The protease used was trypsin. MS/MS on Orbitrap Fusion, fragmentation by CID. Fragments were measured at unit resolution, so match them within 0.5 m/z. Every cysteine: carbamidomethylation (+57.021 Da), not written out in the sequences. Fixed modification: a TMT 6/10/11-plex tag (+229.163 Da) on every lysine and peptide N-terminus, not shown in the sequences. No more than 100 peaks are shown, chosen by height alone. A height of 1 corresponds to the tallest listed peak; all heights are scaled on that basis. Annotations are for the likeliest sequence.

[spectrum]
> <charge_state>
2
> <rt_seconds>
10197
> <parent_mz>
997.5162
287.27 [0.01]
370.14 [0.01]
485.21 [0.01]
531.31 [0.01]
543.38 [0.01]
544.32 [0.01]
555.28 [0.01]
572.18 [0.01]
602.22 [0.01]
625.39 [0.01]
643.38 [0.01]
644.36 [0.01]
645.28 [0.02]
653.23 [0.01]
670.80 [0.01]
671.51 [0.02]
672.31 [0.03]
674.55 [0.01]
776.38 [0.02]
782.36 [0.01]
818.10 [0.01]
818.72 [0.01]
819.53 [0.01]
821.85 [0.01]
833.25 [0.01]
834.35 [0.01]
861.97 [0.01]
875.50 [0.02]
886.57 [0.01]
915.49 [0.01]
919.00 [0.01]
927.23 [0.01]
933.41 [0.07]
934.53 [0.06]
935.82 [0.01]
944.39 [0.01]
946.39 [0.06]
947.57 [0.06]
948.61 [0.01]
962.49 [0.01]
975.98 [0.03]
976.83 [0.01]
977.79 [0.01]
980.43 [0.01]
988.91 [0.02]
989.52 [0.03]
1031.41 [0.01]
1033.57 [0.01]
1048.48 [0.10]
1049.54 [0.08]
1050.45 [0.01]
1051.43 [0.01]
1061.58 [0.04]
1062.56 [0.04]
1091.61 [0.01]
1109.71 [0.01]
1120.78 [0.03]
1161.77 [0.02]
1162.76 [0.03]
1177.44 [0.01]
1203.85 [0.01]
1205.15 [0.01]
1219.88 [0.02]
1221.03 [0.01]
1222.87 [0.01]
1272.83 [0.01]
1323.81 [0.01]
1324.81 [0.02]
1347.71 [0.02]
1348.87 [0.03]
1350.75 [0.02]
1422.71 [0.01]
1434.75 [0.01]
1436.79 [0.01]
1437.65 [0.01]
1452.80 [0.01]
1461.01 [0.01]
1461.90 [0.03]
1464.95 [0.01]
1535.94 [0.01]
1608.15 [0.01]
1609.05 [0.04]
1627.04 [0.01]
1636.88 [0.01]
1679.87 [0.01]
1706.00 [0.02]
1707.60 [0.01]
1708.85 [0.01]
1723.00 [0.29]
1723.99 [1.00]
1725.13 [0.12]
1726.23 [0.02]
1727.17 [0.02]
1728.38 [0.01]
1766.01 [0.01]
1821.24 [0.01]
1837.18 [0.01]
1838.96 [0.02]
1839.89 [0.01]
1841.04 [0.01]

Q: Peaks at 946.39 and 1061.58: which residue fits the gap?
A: The distance between the peaks is 115.19, which fits the residue mass of aspartate (D), 115.03.

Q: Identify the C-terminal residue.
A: R (arginine).

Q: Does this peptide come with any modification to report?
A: None to report.

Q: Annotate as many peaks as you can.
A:
ion	m/z
y7+	946.39
y8+ +D	1061.58
b5+	671.51
b7+ +FD	933.41
b8+ +D	1048.48
b9+ +L	1161.77
b13+	1723.00
b8+ isotope	1049.54

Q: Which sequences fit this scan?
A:
  GPTSVFDDLWLFDPR [high, 99%]

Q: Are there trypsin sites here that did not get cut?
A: None were missed.

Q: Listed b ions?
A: b5, b7, b8, b9 and b13.

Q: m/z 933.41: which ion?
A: What appears at m/z 933.41 is b7+, namely the first 7 residues (GPTSVFD), charge 1+.

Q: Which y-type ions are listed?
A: y7 and y8.